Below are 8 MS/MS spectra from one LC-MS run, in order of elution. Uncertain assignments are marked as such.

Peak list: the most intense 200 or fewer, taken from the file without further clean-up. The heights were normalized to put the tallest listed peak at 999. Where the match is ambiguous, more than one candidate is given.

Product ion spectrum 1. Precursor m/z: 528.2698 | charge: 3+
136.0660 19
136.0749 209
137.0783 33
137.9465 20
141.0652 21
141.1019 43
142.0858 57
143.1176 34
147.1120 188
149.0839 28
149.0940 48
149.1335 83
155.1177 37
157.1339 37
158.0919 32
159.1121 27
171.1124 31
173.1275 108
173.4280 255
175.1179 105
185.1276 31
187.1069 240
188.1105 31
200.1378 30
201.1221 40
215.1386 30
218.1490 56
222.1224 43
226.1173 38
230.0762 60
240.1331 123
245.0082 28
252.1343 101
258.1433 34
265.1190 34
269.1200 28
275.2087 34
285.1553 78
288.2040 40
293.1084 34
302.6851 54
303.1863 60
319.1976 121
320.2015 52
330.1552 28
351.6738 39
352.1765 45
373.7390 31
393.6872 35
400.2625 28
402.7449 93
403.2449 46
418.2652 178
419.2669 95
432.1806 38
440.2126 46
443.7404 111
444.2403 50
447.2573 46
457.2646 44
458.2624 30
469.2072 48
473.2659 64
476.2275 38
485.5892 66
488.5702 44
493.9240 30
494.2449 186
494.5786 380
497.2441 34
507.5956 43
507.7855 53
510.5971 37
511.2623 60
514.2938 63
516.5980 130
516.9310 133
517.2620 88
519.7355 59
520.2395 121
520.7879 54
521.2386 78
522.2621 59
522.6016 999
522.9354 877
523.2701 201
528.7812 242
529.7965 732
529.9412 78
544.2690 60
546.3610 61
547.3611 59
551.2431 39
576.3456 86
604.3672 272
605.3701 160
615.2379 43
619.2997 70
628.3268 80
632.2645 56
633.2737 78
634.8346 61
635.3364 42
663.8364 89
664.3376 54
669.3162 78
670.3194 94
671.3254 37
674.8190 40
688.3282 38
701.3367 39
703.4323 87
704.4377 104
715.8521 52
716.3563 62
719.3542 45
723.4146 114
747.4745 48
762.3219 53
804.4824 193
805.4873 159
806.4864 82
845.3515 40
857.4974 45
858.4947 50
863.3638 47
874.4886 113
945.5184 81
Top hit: EKDNYETVK[Carboxymethyl]VTAK (more likely than not, 75%) or none of these (less likely, 25%)
Fragment ions: p-NH3³⁺ (522.6016), p-NH3³⁺ isotope (522.9354), y5 (604.3672), immonium Y (136.0749), p-NH3³⁺ 2nd isotope (523.2701), y7 (804.4824), y1 (147.1120), y4 (418.2652), y5 isotope (605.3701), y7 isotope (805.4873), b2-H2O (240.1331), y3 (319.1976), y4 isotope (419.2669), y7²⁺ (402.7449), y6 (703.4323), y7 2nd isotope (806.4864), p-H2O³⁺ (522.2621), y2 (218.1490), b5-H2O (632.2645), y5²⁺ (302.6851), y3 isotope (320.2015), b4-H2O (469.2072), y7²⁺ isotope (403.2449), y2-NH3 (201.1221), b11-NH3²⁺ (674.8190), b7-NH3²⁺ (432.1806), b2 (258.1433), immonium Y isotope (137.0783), y2-H2O (200.1378), y8-H2O²⁺ (458.2624)

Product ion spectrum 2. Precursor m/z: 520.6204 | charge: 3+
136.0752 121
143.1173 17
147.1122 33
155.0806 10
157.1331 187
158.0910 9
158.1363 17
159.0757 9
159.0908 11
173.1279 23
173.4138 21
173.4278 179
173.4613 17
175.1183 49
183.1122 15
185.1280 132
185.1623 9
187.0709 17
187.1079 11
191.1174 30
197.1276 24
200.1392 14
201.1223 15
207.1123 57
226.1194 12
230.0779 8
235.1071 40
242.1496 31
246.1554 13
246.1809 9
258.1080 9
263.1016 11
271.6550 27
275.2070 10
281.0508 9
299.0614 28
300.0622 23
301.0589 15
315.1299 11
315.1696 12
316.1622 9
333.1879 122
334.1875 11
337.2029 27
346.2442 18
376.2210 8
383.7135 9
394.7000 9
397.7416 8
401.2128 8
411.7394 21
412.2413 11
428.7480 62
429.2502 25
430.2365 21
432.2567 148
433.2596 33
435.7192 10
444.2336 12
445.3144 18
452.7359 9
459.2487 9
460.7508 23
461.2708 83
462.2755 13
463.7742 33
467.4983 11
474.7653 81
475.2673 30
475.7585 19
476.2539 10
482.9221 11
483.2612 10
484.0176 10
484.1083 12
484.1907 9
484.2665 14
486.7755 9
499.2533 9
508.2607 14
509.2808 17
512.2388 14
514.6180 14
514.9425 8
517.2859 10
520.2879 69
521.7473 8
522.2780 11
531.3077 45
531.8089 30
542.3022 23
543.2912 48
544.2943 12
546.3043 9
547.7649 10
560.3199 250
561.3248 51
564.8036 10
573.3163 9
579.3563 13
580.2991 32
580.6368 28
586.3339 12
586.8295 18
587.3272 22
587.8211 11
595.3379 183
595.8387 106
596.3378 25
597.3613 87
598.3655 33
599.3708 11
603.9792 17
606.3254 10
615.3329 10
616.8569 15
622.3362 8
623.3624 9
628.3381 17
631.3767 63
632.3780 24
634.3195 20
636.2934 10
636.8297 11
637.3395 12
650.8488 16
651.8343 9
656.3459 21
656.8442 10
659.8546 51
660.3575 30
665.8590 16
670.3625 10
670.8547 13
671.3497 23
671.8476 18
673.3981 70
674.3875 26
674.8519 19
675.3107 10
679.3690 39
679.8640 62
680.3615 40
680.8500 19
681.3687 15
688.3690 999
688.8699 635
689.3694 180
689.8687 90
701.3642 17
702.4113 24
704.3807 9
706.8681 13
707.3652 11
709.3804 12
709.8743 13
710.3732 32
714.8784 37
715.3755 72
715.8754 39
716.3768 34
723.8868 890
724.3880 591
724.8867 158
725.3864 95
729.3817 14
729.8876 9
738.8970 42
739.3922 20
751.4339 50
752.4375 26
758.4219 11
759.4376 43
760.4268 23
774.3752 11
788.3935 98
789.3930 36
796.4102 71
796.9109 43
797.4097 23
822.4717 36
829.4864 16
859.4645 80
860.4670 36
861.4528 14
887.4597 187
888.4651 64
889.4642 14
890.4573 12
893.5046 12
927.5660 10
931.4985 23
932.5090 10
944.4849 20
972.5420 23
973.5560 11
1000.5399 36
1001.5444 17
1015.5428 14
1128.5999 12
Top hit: no reliable match

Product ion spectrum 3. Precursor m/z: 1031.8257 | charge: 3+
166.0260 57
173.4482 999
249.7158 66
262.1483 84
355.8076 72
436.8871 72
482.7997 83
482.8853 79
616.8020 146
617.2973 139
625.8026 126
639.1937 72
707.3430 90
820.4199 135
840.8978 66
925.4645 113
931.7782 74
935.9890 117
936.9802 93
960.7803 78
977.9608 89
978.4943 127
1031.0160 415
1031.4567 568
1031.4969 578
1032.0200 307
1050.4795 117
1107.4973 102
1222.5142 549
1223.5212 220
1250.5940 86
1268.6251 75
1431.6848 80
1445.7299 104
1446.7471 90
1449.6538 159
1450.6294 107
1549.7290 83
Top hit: LLTHGTQEAESTYIVNLN[Deamidated]GDDSSADVVSR picked at isotope +1 (highly likely, 90%)
Monoisotopic mass: 3091.4582 Da
Matched intensity: 38%
From protein: ABC transporter permease (ABID13_001067, A0A3E2VLH7)
Fragment ions: p³⁺ (1031.4969), y12 (1222.5142), y12 isotope (1223.5212), y14 (1449.6538), y8 (820.4199), b12-H2O²⁺ (625.8026), y10 (1050.4795), b17²⁺ (935.9890), y11 (1107.4973), b13-H2O²⁺ (707.3430), b12-H2O (1250.5940), y2 (262.1483), b13 (1431.6848), b12 (1268.6251)

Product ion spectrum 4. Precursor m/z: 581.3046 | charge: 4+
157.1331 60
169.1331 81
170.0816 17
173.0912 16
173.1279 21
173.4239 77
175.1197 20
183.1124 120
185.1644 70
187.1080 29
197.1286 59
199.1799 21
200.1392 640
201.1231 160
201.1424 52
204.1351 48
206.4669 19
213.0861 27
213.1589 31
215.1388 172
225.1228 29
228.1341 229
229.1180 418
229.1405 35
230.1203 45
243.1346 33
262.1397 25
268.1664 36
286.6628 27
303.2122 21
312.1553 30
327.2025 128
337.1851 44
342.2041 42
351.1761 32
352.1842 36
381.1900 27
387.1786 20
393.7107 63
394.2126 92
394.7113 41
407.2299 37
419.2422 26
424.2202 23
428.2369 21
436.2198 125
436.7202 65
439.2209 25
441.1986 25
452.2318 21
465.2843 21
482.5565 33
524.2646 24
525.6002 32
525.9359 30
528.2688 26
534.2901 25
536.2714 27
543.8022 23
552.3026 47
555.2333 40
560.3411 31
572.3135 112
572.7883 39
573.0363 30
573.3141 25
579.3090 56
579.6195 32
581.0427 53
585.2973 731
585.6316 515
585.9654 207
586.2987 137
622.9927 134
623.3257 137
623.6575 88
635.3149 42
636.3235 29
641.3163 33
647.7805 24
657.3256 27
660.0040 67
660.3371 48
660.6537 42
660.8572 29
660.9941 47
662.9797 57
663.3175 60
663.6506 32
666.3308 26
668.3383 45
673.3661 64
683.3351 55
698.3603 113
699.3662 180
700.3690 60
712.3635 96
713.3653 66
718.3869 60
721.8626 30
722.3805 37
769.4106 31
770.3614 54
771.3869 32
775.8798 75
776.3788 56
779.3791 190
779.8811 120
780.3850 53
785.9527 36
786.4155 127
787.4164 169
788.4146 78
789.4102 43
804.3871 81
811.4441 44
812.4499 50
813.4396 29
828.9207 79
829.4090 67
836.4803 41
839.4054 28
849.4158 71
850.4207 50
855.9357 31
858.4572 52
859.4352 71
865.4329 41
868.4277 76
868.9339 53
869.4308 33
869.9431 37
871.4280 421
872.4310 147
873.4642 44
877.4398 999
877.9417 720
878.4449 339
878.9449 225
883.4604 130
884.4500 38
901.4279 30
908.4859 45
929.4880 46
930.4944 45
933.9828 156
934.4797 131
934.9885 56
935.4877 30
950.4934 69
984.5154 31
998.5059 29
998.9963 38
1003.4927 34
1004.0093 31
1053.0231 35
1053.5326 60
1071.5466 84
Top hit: not identified

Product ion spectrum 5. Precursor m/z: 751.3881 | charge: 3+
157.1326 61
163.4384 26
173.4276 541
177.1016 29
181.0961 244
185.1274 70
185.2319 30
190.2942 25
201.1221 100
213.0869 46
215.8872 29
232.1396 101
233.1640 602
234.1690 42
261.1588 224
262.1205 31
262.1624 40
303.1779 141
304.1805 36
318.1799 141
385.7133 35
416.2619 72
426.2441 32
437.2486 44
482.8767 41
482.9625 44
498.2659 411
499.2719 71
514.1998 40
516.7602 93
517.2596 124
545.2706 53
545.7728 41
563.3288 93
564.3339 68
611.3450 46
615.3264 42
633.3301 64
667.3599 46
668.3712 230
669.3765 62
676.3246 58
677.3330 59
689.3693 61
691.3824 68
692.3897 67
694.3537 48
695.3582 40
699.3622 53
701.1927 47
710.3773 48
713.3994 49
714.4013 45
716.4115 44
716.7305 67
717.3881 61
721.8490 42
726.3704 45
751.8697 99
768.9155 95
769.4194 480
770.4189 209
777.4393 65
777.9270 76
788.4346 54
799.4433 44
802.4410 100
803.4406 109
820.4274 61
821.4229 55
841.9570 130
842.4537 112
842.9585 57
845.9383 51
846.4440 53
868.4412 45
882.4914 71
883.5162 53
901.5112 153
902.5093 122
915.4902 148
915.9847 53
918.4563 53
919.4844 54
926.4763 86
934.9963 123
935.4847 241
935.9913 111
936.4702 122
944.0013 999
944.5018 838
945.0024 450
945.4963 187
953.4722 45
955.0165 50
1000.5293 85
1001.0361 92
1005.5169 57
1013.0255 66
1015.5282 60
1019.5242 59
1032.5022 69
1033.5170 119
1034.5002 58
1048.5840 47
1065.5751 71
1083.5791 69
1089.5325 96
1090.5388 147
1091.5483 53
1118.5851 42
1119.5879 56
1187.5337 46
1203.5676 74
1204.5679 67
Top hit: LAGGKDFLVFNGPDEQFIAGR picked at isotope +1 (highly likely, 95%)
Monoisotopic mass: 2250.1433 Da
Matched intensity: 19%
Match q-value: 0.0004
From protein: N-acetylneuraminate lyase (ABID13_003156, A0AA41FEL8)
Fragment ions: b9 (901.5112), y10 isotope (1090.5388), y3 (303.1779), y9²⁺ isotope (517.2596), b9 isotope (902.5093), b8 isotope (803.4406), y2 (232.1396), b8 (802.4410), y10 (1089.5325), y9²⁺ (516.7602), y5 (563.3288), y11 (1203.5676), y4 (416.2619), b2 (185.1274), y9 (1032.5022), y6 (691.3824), y5 isotope (564.3339), y6 isotope (692.3897), y11 isotope (1204.5679), b7 (689.3693), a2 (157.1326), y7 (820.4274), y18²⁺ (1005.5169), y10²⁺ (545.2706), b9-H2O (883.5162), y10 2nd isotope (1091.5483), b17²⁺ (918.4563), b10 (1048.5840), y10²⁺ isotope (545.7728), y3 isotope (304.1805)

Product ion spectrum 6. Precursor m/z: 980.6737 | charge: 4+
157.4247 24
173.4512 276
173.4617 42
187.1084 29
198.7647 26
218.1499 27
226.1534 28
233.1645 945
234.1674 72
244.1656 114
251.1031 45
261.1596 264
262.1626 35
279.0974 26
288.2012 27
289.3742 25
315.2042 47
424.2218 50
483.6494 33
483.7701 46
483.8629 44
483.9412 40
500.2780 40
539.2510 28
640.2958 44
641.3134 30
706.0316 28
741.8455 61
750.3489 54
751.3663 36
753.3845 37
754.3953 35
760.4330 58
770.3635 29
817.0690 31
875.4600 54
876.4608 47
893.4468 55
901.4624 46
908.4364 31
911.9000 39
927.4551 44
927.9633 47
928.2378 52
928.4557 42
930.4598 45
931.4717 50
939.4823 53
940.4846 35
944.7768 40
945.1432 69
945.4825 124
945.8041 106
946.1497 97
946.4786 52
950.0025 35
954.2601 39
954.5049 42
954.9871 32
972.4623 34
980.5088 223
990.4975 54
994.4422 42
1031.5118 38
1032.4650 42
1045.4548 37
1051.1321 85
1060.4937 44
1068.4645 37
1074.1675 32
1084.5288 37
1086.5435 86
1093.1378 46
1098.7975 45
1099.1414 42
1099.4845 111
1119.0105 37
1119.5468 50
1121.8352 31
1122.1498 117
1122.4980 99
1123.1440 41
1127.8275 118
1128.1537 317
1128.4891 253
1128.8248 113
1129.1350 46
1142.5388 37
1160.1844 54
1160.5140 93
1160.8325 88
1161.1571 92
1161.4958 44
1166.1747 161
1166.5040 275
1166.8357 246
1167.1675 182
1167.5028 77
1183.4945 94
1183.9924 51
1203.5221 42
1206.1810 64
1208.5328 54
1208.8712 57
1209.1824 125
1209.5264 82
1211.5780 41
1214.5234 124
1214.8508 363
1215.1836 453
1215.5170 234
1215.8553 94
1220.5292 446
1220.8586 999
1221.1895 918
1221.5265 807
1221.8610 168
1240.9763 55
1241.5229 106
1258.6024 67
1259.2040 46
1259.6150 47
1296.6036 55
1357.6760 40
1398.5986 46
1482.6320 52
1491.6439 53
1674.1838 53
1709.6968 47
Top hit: FIYDSGSGLSVKADDNDEANFGPFDTEDDFLANAPK with a calcium ion in place of two protons (+37.947 Da) (unlocalised) (about even, 40%) or none of these (about even, 60%)
Fragment ions: y34³⁺ isotope (1220.8586), a2 (233.1645), y34³⁺ 2nd isotope (1221.1895), y34³⁺ 3rd isotope (1221.5265), y34³⁺ (1220.5292), y32³⁺ isotope (1128.1537), y33³⁺ isotope (1166.5040), b2 (261.1596), y32³⁺ 2nd isotope (1128.4891), y33³⁺ 2nd isotope (1166.8357), y33³⁺ 3rd isotope (1167.1675), y33³⁺ (1166.1747), y32³⁺ (1127.8275), y2 (244.1656), y32³⁺ 3rd isotope (1128.8248), y31³⁺ 2nd isotope (1099.4845), a2 isotope (234.1674), y13²⁺ (741.8455), y7 (760.4330), y8 (875.4600), y9 (990.4975), y10 (1119.5468), b3 (424.2218), y3 (315.2042), y8 isotope (876.4608), y31³⁺ (1098.7975), y31³⁺ isotope (1099.1414), y5 (500.2780), y19²⁺ (1068.4645), b2 isotope (262.1626), y9-H2O (972.4623), y2-H2O (226.1534), b4 (539.2510)

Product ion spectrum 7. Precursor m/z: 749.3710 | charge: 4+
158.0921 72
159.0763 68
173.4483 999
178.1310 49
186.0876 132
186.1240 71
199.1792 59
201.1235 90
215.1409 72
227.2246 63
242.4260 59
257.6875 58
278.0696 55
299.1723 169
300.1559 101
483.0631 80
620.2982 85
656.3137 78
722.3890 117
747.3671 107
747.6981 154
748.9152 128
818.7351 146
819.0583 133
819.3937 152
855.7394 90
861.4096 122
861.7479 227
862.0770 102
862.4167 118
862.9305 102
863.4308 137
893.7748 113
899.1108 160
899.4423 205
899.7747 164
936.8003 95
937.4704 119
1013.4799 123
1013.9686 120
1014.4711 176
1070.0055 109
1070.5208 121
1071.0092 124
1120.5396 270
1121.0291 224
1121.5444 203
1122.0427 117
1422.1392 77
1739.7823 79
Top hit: NALLENVTLDADGKIDFDDKSVTENTR picked at isotope +1 (about even, 50%) or NALLEN[Deamidated]VTLDADGKIDFDDKSVTENTR (less likely, 25%) or DALLENVTLDADGKIDFDDKSVTENTR (less likely, 15%) or none of these (less likely, 10%)
Fragment ions (best match): y20²⁺ (1120.5396), y23³⁺ isotope (861.7479), y24³⁺ isotope (899.4423), b3 (299.1723), y24³⁺ 2nd isotope (899.7747), y24³⁺ (899.1108), y20³⁺ isotope (747.6981), y15²⁺ isotope (863.4308), b2 (186.0876), y18²⁺ (1013.4799), y23³⁺ (861.4096), y23³⁺ 3rd isotope (862.4167), y19²⁺ (1070.0055), y20³⁺ (747.3671), y23³⁺ 2nd isotope (862.0770), y15²⁺ (862.9305), internal LDA (300.1559), y25³⁺ (936.8003), y5 (620.2982), y11²⁺ (656.3137), a2 (158.0921)

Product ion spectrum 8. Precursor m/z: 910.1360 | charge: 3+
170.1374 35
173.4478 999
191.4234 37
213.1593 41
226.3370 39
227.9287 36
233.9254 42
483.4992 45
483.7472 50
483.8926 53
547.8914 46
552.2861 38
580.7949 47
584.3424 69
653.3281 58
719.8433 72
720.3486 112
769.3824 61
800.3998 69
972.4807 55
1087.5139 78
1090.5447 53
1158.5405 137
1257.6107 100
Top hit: VIVSGGAPELFDVSVVADTAFYSLDR picked at isotope +1 (highly likely, 90%)
Monoisotopic mass: 2726.3803 Da
Matched intensity: 26%
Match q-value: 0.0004
From protein: Xanthine dehydrogenase subunit XdhA (xdhA, A0ABV1D4M5)
Fragment ions: y10 (1158.5405), y11 (1257.6107), y9 (1087.5139), y6 (800.3998), b7 (584.3424), y5 (653.3281), y8 (972.4807), b2 (213.1593)

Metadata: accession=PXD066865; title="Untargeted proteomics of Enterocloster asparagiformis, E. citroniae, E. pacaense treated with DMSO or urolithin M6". Recorded for this sample: material: cell lysate; treatment: vehicle (DMSO); time: 4 h. Digestion protease: trypsin. MS/MS acquired on Orbitrap Fusion.